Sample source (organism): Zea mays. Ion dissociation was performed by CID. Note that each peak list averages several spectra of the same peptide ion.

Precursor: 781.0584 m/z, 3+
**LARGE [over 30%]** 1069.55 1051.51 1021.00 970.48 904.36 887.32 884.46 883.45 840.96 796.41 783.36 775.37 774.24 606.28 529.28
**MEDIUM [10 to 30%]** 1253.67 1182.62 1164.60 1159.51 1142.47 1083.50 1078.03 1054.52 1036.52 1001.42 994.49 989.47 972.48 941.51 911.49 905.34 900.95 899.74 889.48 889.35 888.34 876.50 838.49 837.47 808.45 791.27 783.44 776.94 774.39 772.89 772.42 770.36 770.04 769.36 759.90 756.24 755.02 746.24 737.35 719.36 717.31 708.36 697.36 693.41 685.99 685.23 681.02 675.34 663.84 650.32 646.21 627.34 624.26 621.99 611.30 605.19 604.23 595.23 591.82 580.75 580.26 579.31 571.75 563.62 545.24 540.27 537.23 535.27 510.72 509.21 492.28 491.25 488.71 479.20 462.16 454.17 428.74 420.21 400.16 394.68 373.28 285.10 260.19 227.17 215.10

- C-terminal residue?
  Lysine (K)

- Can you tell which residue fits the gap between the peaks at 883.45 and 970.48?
  The match is serine (S): gap 87.03, residue mass 87.03.

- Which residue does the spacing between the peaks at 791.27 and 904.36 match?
  The spacing comes out at 113.09. That corresponds to leucine or isoleucine (L/I), residue mass 113.08.

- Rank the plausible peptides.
  WNC(+57.02)NSEILAALVSSGQHDVIK 99%

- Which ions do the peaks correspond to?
  260.19 y2 | 535.27 y10²⁺ | 591.82 y11²⁺ | 627.34 y12²⁺ | 774.24 b6-NH3 | 775.37 parent-NH3³⁺ | 791.27 b6 | 796.41 y7 | 883.45 y8 | 884.46 y8 M+1 | 887.32 b7-NH3 | 904.36 b7 | 970.48 y9 | 1021.00 y19²⁺ | 1051.51 y10-H2O | 1069.55 y10 | 1078.03 y20²⁺ | 1142.47 b10-NH3 | 1159.51 b10 | 1164.60 y11-H2O | 1182.62 y11 | 1253.67 y12

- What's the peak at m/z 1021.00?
  m/z: 1021.00 | Ion: y19²⁺ | Description: the last 19 residues (CNSEILAALVSSGQHDVIK), charge 2+

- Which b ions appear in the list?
  b6, b7 and b10.

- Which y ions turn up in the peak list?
  y2, y7, y8, y9, y10, y11, y12, y19 and y20.